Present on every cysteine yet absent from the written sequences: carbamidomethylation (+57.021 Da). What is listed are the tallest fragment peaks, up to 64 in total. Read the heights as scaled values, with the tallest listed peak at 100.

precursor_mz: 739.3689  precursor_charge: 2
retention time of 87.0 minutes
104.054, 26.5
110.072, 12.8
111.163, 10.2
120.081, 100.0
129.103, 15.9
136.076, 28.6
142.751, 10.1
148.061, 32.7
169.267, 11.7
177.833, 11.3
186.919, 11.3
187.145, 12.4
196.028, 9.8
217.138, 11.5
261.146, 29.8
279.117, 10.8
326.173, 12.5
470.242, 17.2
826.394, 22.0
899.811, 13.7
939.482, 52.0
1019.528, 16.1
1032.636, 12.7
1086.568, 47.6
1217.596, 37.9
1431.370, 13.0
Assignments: imm. M (104.054), imm. F (120.081), y1 (148.061), y2 (261.146), int FM (279.117), int PID (326.173), b8(2+) (470.242), b7 (826.394), b8 (939.482), b10 (1217.596)
Possible identities:
* KQDEPIDLFMIE | 85%
Modifications: none
Formula: C66H104N14O22S
Precursor mass error: +4.2 ppm
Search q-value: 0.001
Residues the ladder does not order: K1-D7, F9-M10

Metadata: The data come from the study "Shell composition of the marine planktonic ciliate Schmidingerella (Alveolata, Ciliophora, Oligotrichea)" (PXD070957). Sample conditions: organism: Schmidingerella; strain: SPMC 176; material: shells; medium: artificial seawater with f/2 medium, fed Heterocapsa triquetra and Isochrysis galbana; extract: proteinase K then trypsin digest. The protein sample was treated with trypsin for digestion. The spectra come from Q Exactive, and fragmentation was by HCD.